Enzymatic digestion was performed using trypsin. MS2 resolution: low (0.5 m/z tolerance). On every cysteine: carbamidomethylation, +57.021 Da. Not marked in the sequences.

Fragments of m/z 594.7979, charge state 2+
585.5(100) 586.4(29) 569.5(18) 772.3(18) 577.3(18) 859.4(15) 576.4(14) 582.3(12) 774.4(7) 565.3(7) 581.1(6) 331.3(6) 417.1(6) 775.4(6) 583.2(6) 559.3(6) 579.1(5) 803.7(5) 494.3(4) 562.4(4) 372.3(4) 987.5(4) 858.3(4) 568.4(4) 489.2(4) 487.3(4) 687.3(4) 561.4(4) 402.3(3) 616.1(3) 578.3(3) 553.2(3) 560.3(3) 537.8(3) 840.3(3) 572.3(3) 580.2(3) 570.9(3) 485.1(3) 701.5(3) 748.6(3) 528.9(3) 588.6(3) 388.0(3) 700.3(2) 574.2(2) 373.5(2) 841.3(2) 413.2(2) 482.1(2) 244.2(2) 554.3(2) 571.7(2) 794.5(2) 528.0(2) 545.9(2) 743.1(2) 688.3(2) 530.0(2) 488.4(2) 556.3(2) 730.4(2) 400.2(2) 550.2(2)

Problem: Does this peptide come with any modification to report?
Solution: No reportable modification.

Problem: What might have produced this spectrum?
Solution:
1. NSQSPVSSAPSK (confidence 0.99)

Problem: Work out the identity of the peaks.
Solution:
y3	331.3
b4-17	400.2
y4	402.3
b4	417.1
y5	489.2
y6	576.4
parent-18^2	585.5
b7	700.3
y8	772.3
b9-18	840.3
b9	858.3
y9	859.4
y10	987.5

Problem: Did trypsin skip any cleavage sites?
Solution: Missed sites: 0.

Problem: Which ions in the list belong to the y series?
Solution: y3, y4, y5, y6, y8, y9 and y10.

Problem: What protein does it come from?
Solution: Oxidation resistance protein 1 (A0A8W8NI13), residues 139 to 150; it is shared, with other genes numbering 1.